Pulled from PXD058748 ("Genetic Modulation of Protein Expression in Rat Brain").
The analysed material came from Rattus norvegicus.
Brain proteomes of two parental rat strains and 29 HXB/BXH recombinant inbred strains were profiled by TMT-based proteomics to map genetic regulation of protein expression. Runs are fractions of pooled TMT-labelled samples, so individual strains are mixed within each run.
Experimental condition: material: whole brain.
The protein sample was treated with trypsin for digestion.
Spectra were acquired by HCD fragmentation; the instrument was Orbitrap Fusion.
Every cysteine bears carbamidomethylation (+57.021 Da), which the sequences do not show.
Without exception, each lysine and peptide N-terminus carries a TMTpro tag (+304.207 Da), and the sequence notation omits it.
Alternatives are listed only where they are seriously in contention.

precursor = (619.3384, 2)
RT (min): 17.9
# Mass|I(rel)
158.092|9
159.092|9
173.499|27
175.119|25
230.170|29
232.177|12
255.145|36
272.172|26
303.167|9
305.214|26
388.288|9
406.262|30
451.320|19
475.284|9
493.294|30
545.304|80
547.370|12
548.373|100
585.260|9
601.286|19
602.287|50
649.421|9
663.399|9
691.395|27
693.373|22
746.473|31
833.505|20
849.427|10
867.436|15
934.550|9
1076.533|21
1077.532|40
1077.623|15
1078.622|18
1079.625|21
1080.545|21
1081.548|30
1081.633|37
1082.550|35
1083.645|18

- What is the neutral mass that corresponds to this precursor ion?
  Mass (neutral) 1236.662 Da, computed as (m/z − 1.00728) × 2.

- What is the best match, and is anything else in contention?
  SVSDSSVPR (almost certain, 99%)

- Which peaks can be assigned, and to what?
  y1-NH3 (158.092); y1 (175.119); y2-NH3 (255.145); y2 (272.172); intact tag (305.214); y5 (545.304); b4 (693.373); b6-H2O (849.427); b6 (867.436)